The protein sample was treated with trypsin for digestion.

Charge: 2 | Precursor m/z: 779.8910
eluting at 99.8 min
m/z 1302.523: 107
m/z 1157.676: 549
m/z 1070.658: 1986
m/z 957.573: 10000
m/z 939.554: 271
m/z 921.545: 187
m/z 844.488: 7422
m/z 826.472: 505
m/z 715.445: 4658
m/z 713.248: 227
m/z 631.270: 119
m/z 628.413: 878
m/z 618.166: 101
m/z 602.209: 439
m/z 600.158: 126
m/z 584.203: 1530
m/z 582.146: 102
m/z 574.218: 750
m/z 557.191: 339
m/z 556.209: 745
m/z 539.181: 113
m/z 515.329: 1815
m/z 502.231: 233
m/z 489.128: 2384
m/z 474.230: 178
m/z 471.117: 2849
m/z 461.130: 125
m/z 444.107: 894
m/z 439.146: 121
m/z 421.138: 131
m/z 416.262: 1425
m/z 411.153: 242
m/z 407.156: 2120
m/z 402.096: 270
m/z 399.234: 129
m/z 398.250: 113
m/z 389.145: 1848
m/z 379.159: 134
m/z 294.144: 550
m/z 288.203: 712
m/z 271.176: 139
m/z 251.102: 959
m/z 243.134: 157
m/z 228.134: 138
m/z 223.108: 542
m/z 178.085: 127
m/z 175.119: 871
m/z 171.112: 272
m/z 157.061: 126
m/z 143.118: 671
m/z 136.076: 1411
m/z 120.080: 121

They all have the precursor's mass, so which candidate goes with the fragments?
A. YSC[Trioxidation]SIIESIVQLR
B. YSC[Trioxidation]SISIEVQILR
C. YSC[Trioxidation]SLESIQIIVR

Option A: YSC[Trioxidation]SIIESIVQLR. Compare the matched b and y ions: 13 for A, 10 for B and 9 for C.

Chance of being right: 0.90
Assignments: 175.119 [y1 +R], 288.203 [y2 +L], 416.262 [y3 +Q], 515.329 [y4 +V], 628.413 [y5 +I], 715.445 [y6 +S], 844.488 [y7 +E], 957.573 [y8 +I], 1070.658 [y9 +I], 251.102 [b2 +YS], 402.096 [b3 +C[Trioxidation]], 489.128 [b4 +S], 602.209 [b5 +I], 271.176 [y2-NH3], 398.250 [y3-H2O], 399.234 [y3-NH3], 826.472 [y7-H2O], 939.554 [y8-H2O], 471.117 [b4-H2O], 584.203 [b5-H2O], 223.108 [a2], 461.130 [a4], 574.218 [a5], 228.134 [VQ internal], 243.134 [IE internal], 439.146 [SC[Trioxidation]SI internal], 136.076 [imm. Y]